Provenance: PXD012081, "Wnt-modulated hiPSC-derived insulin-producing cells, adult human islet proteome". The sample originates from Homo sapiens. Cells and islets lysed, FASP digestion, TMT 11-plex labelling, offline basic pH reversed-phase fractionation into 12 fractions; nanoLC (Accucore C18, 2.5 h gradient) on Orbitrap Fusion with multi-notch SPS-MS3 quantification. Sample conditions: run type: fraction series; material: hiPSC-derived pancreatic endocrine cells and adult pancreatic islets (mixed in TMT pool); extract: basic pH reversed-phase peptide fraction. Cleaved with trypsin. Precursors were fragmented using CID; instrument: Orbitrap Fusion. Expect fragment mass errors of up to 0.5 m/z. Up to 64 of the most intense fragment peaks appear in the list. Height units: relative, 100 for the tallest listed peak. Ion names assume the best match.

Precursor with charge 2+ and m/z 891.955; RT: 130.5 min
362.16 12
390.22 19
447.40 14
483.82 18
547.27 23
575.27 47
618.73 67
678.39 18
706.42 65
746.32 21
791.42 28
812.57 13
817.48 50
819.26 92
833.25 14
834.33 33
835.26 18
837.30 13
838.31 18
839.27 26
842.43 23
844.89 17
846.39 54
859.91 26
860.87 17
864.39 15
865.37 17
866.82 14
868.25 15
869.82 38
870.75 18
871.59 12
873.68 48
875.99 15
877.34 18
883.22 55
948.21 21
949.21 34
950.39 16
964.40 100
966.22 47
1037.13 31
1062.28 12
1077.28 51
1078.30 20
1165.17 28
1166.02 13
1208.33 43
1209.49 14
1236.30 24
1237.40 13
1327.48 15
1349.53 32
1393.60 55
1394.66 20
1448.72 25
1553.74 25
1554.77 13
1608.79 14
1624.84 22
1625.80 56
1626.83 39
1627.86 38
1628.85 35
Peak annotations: 547.27 = y(4), 746.32 = y(6), 817.48 = y(7), 964.40 = y(8), 1077.28 = y(9), 1208.33 = y(10), 1393.60 = y(12), 390.22 = b(1), 575.27 = b(3), 706.42 = b(4), 819.26 = b(5), 966.22 = b(6), 1236.30 = b(9), 1349.53 = b(10), 1448.72 = b(11), 1608.79 = b(12), 948.21 = b(6)-H2O, 362.16 = a(1), 791.42 = a(5), 883.22 = prec-H2O²⁺, 1078.30 = y(9) 13C, 1209.49 = y(10) 13C, 1237.40 = b(9) 13C, 1394.66 = y(12) 13C
Match: [+229.1629]-C[+57.0215]GQMIFAQALVC[+57.0215]R [confident, 99%]
Mods: a TMT 6/10/11-plex tag on the N-terminus, carbamidomethylation on C1 and carbamidomethylation on C12
Elemental formula: C73[13C]4H128N21[15N]O20S3
Intensity explained: 48%
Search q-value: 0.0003
From protein: Cysteine protease ATG4B (ATG4B, Q9Y4P1)
Protein positions: 78-90
Species: Homo sapiens
Stretches of unproven order: G2-Q3, Q8-A9